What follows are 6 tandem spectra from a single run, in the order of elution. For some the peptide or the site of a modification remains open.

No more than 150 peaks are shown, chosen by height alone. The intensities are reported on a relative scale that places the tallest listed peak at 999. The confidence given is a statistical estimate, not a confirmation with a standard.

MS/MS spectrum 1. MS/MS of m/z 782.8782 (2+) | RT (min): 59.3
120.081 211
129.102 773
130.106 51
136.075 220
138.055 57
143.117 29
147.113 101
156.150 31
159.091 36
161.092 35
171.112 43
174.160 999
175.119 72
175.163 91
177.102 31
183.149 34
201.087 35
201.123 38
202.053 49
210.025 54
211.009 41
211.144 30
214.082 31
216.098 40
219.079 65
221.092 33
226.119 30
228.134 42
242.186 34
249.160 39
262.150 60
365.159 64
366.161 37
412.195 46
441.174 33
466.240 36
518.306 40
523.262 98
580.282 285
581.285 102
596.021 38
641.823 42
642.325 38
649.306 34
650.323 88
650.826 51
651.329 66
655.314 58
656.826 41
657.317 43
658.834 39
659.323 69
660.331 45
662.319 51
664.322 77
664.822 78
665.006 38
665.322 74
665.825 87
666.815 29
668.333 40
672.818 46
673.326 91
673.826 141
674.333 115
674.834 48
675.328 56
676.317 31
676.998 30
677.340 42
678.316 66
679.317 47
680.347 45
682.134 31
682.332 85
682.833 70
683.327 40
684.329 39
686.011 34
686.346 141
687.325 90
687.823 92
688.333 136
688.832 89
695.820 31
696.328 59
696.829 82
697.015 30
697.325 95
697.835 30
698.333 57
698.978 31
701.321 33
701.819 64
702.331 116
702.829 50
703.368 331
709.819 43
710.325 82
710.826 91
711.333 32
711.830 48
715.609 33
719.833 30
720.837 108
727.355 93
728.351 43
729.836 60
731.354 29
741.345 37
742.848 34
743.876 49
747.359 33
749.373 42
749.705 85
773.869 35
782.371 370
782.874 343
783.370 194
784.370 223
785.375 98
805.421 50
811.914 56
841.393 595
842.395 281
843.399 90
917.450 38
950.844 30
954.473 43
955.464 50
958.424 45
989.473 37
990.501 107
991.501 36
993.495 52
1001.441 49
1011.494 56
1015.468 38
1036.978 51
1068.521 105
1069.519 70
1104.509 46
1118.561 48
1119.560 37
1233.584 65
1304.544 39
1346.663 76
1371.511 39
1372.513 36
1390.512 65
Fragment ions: y1+ 175.119, y2+ 262.150, y7+ 805.421, y9+ 990.501, y11+ 1118.561, y12+ 1233.584, y13+ 1346.663, y14++ 747.359, b2+ 219.079, b8-CH4SO+ 696.328, b11-CH4SO+ 1011.494, precursor-H2O++ 773.869, precursor++ 782.874, precursor++ M+1 783.370, y9+ M+1 991.501, y11+ M+1 1119.560
First choice: AM[Oxidation]LN[Deamidated]GAGQLMALDSR
Estimated confidence: 55%

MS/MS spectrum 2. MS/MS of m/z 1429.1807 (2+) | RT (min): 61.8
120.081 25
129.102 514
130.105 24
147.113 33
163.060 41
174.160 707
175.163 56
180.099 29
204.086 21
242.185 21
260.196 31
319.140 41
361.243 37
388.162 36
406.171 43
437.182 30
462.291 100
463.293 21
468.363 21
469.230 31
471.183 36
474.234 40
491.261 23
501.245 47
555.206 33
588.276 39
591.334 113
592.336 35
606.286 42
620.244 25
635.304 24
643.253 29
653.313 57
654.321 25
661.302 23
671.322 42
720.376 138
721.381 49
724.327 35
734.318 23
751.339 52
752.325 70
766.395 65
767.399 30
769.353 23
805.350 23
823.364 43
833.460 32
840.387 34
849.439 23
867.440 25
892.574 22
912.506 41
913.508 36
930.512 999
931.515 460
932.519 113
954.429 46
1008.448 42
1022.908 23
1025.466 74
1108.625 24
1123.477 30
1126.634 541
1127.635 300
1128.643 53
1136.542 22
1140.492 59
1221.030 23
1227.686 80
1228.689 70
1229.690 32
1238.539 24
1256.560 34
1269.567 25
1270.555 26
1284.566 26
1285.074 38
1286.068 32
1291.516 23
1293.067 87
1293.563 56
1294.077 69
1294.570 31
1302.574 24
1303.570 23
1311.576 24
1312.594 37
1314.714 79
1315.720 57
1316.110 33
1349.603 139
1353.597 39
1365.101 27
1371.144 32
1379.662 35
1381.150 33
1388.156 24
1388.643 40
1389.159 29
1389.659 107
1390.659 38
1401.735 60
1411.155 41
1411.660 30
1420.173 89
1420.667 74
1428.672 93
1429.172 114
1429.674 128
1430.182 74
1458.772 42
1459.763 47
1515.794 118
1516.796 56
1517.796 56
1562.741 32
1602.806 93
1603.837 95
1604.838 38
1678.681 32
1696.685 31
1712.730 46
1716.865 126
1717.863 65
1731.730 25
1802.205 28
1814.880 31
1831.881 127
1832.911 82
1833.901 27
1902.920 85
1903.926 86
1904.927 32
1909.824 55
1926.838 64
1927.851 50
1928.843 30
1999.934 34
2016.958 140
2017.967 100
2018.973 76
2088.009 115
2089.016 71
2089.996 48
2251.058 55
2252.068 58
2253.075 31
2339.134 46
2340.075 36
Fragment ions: y1+ 147.113, y2+ 260.196, y3+ 361.243, y4+ 462.291, y5+ 591.334, y6+ 720.376, y7+ 833.460, y8+ 930.512, y10+ 1126.634, y11+ 1227.686, y12+ 1314.714, y13+ 1401.735, y14+ 1458.772, y15+ 1515.794, y16+ 1602.806, y17+ 1716.865, y18+ 1831.881, y19+ 1902.920, y20+ 2016.958, y21+ 2088.009, y22+ 2251.058, b3+ 319.140, b4+ 406.171, b6+ 606.286, b7+ 769.353, b8+ 840.387, b9+ 954.429, b10+ 1025.466, b11+ 1140.492, b20+ 1926.838, y1-H2O+ 129.102, y2-H2O+ 242.185, y8-H2O+ 912.506, y10-H2O+ 1108.625, y20-NH3+ 1999.934, b4-H2O+ 388.162, b5-H2O+ 501.245, b6-H2O+ 588.276, b7-H2O+ 751.339, b7-NH3+ 752.325, b8-NH3+ 823.364, b10-NH3+ 1008.448, b11-NH3+ 1123.477, b20-NH3+ 1909.824, precursor-NH3++ 1420.173, precursor++ 1428.672, PLEE internal 469.230, PLEETT internal 671.322, Imm-F 120.081, y1-H2O+ M+1 130.105, y4+ M+1 463.293, y5+ M+1 592.336, y6+ M+1 721.381, y8-H2O+ M+1 913.508, y8+ M+1 931.515, y8+ M+2 932.519, y10+ M+1 1127.635, y10+ M+2 1128.643, y11+ M+1 1228.689, y11+ M+2 1229.690, y12+ M+1 1315.720, precursor-NH3++ M+1 1420.667, precursor++ M+1 1429.172, precursor++ M+2 1429.674, precursor++ M+3 1430.182, y14+ M+1 1459.763, y15+ M+1 1516.796, y15+ M+2 1517.796, y17+ M+1 1717.863, y19+ M+1 1903.926, y19+ M+2 1904.927, b20+ M+1 1927.851, b20+ M+2 1928.843, y20+ M+1 2017.967, y20+ M+2 2018.973, y21+ M+1 2089.016, y22+ M+1 2252.068, y22+ M+2 2253.075
First choice: FGNSLSYANADNSGGSSTPVPLEETTIK selected as M+1
Estimated confidence: 99%
Bond coverage: 23 of 27; From protein: Probable circularly permuted 1,3-beta-glucanase TOS1 (TOS1, A0A1D8PJA8)

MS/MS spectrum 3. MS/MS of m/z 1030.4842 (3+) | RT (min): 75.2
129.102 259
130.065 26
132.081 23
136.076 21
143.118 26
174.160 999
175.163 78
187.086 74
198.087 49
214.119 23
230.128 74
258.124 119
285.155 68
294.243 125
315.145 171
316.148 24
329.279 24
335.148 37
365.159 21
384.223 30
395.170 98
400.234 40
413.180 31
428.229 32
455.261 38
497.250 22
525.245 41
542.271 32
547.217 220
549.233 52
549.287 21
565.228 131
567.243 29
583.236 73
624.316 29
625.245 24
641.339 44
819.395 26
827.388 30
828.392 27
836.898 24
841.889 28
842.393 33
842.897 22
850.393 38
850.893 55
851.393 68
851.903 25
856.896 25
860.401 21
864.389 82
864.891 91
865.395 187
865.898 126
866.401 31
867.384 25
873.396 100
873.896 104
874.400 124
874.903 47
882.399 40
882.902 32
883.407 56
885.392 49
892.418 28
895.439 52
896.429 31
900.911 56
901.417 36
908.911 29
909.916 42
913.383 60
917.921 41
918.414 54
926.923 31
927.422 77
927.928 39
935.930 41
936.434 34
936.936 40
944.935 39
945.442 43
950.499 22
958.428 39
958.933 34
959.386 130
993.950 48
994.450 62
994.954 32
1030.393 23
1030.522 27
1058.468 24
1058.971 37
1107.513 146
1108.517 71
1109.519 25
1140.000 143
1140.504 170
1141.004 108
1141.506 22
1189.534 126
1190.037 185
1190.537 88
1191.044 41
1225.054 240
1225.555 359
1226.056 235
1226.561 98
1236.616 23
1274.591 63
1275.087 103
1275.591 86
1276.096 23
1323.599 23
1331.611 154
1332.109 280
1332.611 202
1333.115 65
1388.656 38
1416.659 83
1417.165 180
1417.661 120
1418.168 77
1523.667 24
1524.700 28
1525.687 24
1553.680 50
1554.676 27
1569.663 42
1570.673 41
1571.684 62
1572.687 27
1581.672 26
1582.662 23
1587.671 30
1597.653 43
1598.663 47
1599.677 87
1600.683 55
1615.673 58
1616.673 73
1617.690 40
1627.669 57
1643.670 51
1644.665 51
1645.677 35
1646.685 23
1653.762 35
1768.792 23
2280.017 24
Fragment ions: y5+ 549.287, y9+ 895.439, y11+ 1107.513, y15+ 1653.762, y15++ 827.388, y16+ 1768.792, y17++ 958.428, y18++ 993.950, y19++ 1058.468, y20++ 1140.000, y21++ 1189.534, y22++ 1225.054, y23++ 1274.591, y24++ 1331.611, y26++ 1416.659, b2+ 258.124, b3+ 315.145, b4+ 428.229, b5+ 542.271, b6+ 641.339, y1-H2O+ 129.102, y2-NH3++ 130.065, b5-NH3+ 525.245, b6-NH3+ 624.316, a2+ 230.128, a4+ 400.234, GIN internal 285.155, SVE internal 316.148, GINV internal 384.223, Imm-Y 136.076, y17++ M+1 958.933, y18++ M+1 994.450, y18++ M+2 994.954, y19++ M+1 1058.971, y11+ M+1 1108.517, y11+ M+2 1109.519, y20++ M+1 1140.504, y20++ M+2 1141.004, y20++ M+3 1141.506, y21++ M+1 1190.037, y21++ M+2 1190.537, y21++ M+3 1191.044, y22++ M+1 1225.555, y22++ M+2 1226.056, y22++ M+3 1226.561, y23++ M+1 1275.087, y23++ M+2 1275.591, y23++ M+3 1276.096, y24++ M+1 1332.109, y24++ M+2 1332.611, y24++ M+3 1333.115, y26++ M+1 1417.165, y26++ M+2 1417.661, y26++ M+3 1418.168
First choice: AWGINVAVYEAFDEAW[Dioxidation]KPDTSGTSSVEK
Estimated confidence: 85%
Bond coverage: 15 of 27; From protein: Glucan 1,3-beta-glucosidase BGL2 (BGL2, Q5AMT2)

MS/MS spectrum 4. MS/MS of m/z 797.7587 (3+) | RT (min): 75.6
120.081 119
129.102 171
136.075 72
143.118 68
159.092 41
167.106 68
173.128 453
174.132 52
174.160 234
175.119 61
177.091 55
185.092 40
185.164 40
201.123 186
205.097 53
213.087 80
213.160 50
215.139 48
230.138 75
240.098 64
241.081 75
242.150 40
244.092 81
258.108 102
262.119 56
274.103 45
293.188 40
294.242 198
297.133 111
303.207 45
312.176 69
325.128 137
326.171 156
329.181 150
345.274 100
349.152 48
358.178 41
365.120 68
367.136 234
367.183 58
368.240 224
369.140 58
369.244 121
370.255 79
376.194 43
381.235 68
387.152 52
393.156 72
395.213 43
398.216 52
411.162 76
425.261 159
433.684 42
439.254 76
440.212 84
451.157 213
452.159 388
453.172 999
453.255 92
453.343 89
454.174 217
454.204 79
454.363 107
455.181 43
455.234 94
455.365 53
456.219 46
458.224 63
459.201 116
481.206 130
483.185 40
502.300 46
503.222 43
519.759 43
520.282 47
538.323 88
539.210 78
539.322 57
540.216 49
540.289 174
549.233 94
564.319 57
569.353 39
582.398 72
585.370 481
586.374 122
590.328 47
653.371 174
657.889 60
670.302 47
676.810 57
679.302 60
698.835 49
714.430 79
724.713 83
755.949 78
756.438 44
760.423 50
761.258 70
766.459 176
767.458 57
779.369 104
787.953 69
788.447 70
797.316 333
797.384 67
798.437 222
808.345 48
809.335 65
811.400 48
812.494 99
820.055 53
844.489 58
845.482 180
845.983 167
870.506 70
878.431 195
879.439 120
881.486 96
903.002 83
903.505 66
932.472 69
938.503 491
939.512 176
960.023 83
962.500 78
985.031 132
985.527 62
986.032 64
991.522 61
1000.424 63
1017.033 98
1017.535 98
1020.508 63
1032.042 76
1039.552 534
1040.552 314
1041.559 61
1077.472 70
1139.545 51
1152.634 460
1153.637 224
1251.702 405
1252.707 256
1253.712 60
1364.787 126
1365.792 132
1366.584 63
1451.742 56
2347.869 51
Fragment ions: y1+ 175.119, y2+ 312.176, y3+ 425.261, y4+ 540.289, y5+ 653.371, y6+ 766.459, y7+ 881.486, y8+ 938.503, y9+ 1039.552, y9++ 520.282, y10+ 1152.634, y11+ 1251.702, y12+ 1364.787, y15++ 845.482, b2+ 201.123, b3+ 329.181, b4+ 458.224, y14-H2O++ 787.953, b4-H2O+ 440.212, a2+ 173.128, TGD internal 274.103, PDL internal 326.171, QEE-H2O internal 369.140, QEE internal 387.152, PDLI internal 439.254, PDLIV internal 538.323, a2+ M+1 174.132, PDLIV internal M+1 539.322, y6+ M+1 767.458, y14-H2O++ M+1 788.447, y15++ M+1 845.983, y8+ M+1 939.512, y9+ M+1 1040.552, y9+ M+2 1041.559, y10+ M+1 1153.637, y11+ M+1 1252.707, y11+ M+2 1253.712, y12+ M+1 1365.792
First choice: SIQEENPDLIVITGDLIDIHR selected as M+1
Estimated confidence: 95%
Bond coverage: 16 of 20; From protein: Calcineurin-like phosphoesterase domain-containing protein (CAALFM_C503930CA, A0A1D8PNT7)

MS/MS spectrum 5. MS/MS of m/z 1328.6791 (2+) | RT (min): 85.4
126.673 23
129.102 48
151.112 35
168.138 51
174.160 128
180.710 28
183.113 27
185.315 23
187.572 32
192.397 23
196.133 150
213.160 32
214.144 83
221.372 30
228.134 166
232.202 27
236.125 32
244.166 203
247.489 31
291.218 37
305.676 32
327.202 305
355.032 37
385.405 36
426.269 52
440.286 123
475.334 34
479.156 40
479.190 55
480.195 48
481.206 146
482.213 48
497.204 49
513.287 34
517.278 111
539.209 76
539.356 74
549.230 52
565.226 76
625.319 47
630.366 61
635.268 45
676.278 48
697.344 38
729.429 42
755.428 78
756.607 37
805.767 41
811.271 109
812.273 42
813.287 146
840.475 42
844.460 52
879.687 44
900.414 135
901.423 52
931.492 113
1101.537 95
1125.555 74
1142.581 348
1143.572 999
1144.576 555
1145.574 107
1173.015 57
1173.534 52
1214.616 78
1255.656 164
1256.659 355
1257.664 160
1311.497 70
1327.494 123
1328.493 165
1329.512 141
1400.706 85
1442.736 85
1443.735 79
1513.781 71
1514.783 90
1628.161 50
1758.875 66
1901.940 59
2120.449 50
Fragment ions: y2+ 244.166, y4+ 517.278, y5+ 630.366, y6+ 729.429, y7+ 844.460, y8+ 931.492, y10+ 1143.572, y11+ 1256.659, y12+ 1442.736, y17+ 1901.940, b2+ 228.134, b3+ 327.202, b4+ 440.286, b5+ 539.356, b7+ 755.428, b11+ 1101.537, b12+ 1214.616, b13+ 1400.706, b14+ 1513.781, y1-H2O+ 129.102, y10-H2O+ 1125.555, VI internal 213.160, NVIV internal 426.269, y10+ M+1 1144.576, y10+ M+2 1145.574, y11+ M+1 1257.664, y12+ M+1 1443.735, b14+ M+1 1514.783
First choice: LNVIVDTGSSDLWIPDSN[Deamidated]VIC[Carbamidomethyl]IPK
Estimated confidence: 99%
Bond coverage: 15 of 23; From protein: Secreted aspartic protease 5 (SAP5, P43094)

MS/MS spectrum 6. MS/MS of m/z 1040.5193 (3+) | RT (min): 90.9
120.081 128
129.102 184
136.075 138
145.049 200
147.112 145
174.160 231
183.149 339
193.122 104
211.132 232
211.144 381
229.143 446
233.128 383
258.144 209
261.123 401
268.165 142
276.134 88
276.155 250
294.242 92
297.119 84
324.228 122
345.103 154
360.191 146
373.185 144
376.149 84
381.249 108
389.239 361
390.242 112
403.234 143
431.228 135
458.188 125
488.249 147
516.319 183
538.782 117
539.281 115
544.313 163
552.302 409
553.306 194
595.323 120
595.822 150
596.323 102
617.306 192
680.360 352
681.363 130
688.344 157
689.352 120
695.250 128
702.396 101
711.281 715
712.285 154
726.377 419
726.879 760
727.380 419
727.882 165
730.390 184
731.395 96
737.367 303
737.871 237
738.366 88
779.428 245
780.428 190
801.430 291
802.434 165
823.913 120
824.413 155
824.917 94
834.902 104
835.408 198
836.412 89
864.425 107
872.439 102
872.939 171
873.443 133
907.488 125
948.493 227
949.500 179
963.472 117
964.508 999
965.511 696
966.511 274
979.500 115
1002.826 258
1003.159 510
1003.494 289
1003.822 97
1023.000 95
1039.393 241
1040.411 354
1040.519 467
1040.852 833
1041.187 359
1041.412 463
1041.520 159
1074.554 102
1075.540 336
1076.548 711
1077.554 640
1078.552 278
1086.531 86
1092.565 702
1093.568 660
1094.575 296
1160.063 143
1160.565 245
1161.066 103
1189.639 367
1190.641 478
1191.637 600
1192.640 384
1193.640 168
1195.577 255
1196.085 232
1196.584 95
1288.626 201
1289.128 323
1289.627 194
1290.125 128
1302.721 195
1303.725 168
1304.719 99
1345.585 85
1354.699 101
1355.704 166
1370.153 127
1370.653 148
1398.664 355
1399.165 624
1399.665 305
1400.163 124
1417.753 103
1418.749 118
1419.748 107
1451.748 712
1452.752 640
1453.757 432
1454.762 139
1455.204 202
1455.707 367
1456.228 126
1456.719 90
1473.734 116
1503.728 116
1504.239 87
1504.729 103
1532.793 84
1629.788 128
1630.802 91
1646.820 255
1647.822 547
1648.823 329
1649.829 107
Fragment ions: y1+ 147.112, y2+ 276.155, y3+ 389.239, y4+ 552.302, y5+ 680.360, y6+ 779.428, y7+ 907.488, y8+ 964.508, y9+ 1092.565, y10+ 1191.637, y11+ 1354.699, y12+ 1451.748, y12++ 726.377, y18++ 1086.531, y19++ 1160.063, y20++ 1195.577, y21++ 1288.626, y22++ 1370.153, y23++ 1398.664, y24++ 1455.204, y25++ 1503.728, y25+++ 1002.826, b2+ 211.144, b3+ 324.228, b4+ 381.249, b5+ 544.313, b6+ 730.390, b7+ 801.430, b8+ 948.493, b9+ 1076.548, b10+ 1189.639, b11+ 1302.721, b12+ 1417.753, y1-H2O+ 129.102, y2-H2O+ 258.144, y9-H2O+ 1074.554, y9-NH3+ 1075.540, a2+ 183.149, a5+ 516.319, a6+ 702.396, precursor+++ 1040.519, PY-CO internal 233.128, PY internal 261.123, PIG internal 268.165, FQ internal 276.134, PYV internal 360.191, PIGY internal 431.228, PYVQ internal 488.249, PIGYW internal 617.306, PIGYWA internal 688.344, Imm-F 120.081, Imm-Y 136.075, y3+ M+1 390.242, y4+ M+1 553.306, y5+ M+1 681.363, PIGYWA internal M+1 689.352, b6+ M+1 731.395, y6+ M+1 780.428, b7+ M+1 802.434, b8+ M+1 949.500, y8+ M+1 965.511, y8+ M+2 966.511, y25+++ M+1 1003.159, y25+++ M+2 1003.494, y25+++ M+3 1003.822, precursor+++ M+1 1040.852, precursor+++ M+2 1041.187, precursor+++ M+3 1041.520, b9+ M+1 1077.554, b9+ M+2 1078.552, y9+ M+1 1093.568, y9+ M+2 1094.575, y19++ M+1 1160.565, y19++ M+2 1161.066, b10+ M+1 1190.641, y10+ M+1 1192.640, y10+ M+2 1193.640, y20++ M+1 1196.085, y20++ M+2 1196.584, y21++ M+1 1289.128, y21++ M+2 1289.627, y21++ M+3 1290.125, b11+ M+1 1303.725, b11+ M+2 1304.719, y11+ M+1 1355.704, y22++ M+1 1370.653, y23++ M+1 1399.165, y23++ M+2 1399.665, y23++ M+3 1400.163, b12+ M+1 1418.749, b12+ M+2 1419.748, y12+ M+1 1452.752, y12+ M+2 1453.757, y12+ M+3 1454.762, y24++ M+1 1455.707, y25++ M+1 1504.239, y25++ M+2 1504.729
First choice: IPIGYWAFQLLDNDPYVQGQVQYLEK + a sodium ion in place of a proton (+21.982 Da) (site open)
Estimated confidence: 90%
From protein: Glucan 1,3-beta-glucosidase (XOG1, P29717)

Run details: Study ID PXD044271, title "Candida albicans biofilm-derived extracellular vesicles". The analysed material came from Candida albicans. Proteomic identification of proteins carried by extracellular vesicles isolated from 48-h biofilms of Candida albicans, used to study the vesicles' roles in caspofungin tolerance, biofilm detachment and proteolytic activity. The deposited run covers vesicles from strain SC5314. Biofilm EVs (20 µg protein) lysed in SDS with sonication, TCA precipitated, SP3 bead cleanup, DTT/IAA, Trypsin/Lys-C digestion; nanoLC (PepMap C18) coupled to Q Exactive, data-dependent MS/MS, Mascot search against Swiss-Prot Fungi. Conditions of this sample: strain: SC5314; material: biofilm-derived extracellular vesicles; medium: RPMI 1640 with HEPES; time: 48 h biofilm growth. For digestion, trypsin was used. What were the spectra measured on? Q Exactive HF.